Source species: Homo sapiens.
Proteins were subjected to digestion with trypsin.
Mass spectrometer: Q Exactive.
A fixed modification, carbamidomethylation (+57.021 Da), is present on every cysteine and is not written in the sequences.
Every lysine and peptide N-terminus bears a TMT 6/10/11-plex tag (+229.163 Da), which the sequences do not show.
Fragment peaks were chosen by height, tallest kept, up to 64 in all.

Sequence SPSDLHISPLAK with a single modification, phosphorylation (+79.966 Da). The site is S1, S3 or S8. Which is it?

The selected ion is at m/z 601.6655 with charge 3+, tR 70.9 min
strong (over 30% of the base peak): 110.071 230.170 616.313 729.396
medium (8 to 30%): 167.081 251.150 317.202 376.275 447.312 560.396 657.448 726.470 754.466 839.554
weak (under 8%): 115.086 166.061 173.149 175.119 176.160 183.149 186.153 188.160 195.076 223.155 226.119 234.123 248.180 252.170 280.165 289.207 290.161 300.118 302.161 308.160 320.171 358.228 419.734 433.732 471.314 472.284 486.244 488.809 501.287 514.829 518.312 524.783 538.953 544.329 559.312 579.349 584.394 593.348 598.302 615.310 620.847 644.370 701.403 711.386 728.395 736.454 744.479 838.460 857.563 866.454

Evidence: b6(2+) at 433.732, b4 at 616.313 and b5 at 729.396. Fits S8. Does not fit S3. Judged by b1 at 317.202, b4 at 616.313 and b5 at 729.396, the fit is to S8 and not to S1. So it is S8: SPSDLHIS[Phospho]PLAK.

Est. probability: 99%
Labelled peaks: 110.071 [immonium H]; 223.155 [int LH-CO]; 230.170 [whole tag]; 251.150 [int LH]; 289.207 [a1]; 300.118 [int PSD]; 317.202 [b1]; 376.275 [y1]; 433.732 [b6(2+)]; 447.312 [y2]; 488.809 [y7-H3PO4(2+)]; 501.287 [b3]; 524.783 [b8-H3PO4(2+)]; 560.396 [y3]; 598.302 [b4-H2O]; 616.313 [b4]; 657.448 [y4]; 701.403 [a5]; 711.386 [b5-H2O]; 726.470 [y5-H3PO4]; 729.396 [b5]; 838.460 [a6]; 839.554 [y6-H3PO4]; 866.454 [b6]